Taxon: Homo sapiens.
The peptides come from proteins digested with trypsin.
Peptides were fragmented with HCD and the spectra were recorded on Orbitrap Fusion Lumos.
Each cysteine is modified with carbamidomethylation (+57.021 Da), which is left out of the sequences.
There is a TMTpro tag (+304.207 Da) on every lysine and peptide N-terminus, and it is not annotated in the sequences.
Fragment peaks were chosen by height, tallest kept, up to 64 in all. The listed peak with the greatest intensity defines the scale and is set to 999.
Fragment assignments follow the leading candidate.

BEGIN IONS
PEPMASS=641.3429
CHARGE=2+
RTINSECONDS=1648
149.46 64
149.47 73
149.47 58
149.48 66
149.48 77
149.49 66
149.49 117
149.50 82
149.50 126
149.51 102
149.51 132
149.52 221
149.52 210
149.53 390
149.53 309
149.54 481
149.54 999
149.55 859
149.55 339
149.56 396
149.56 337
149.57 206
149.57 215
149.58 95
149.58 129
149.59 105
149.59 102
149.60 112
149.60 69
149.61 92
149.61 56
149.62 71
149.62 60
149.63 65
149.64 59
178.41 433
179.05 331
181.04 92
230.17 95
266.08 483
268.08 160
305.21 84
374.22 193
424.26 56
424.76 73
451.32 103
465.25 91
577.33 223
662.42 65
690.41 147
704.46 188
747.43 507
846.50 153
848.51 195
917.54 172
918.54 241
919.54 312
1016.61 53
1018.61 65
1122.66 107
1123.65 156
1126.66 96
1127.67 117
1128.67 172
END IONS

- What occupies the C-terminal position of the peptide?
  C = cysteine.

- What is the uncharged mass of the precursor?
  By the relation M = (m/z − 1.00728) × 2, M is 1280.671 Da.

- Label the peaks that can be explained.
  m/z 179.05: y1 +C
m/z 266.08: y2 +S
m/z 577.33: b4
m/z 690.41: b5 +I
m/z 747.43: b6 +G
m/z 846.50: b7 +V
m/z 917.54: b8 +A
m/z 1016.61: b9 +V
m/z 662.42: a5
m/z 305.21: cleaved tag

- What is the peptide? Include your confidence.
  SAGGIGVAVSC (0.99)

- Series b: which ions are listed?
  b4, b5, b6, b7, b8 and b9.

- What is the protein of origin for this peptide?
  Ribonucleoside-diphosphate reductase large subunit (RRM1, P23921), residues 244 to 254.